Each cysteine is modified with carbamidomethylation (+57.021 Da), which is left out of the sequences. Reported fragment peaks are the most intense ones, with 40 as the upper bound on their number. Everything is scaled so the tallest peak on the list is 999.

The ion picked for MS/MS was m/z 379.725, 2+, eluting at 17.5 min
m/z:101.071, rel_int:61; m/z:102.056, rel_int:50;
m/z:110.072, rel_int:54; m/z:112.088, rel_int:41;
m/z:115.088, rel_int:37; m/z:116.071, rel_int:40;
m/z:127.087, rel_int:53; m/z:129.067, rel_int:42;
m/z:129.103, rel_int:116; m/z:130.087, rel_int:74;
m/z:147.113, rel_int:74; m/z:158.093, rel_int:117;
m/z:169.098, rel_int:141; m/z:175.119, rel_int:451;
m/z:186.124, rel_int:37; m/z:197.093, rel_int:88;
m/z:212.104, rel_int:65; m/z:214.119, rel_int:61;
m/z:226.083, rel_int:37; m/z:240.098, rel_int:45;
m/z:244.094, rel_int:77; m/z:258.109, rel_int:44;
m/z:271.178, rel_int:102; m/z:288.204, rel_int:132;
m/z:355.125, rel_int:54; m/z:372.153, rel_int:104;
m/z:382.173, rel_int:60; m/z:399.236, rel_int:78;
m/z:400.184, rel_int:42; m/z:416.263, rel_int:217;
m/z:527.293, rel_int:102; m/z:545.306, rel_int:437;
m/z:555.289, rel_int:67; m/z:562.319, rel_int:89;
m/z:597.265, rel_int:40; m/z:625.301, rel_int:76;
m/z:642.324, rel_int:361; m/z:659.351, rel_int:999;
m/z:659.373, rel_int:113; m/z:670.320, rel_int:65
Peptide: VPNSTIK
Match confidence: highly likely
Theoretical neutral mass: 757.4334 Da
Intensity explained: 9%
Bond coverage: 3 of 6
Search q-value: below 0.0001
Precursor neutral mass: 757.435 Da
Order not shown by the fragments: N3-I6
Peak labels:
- y1-H2O, 129.103
- y1-NH3, 130.087
- y1, 147.113
- y5, 562.319
- y6, 659.373

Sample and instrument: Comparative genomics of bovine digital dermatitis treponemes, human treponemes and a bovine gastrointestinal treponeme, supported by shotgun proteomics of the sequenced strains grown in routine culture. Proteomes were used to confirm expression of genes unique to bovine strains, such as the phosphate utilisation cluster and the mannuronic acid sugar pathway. Sample details: material: cell pellet. Peptides were generated by digestion with trypsin. Which instrument? Q Exactive.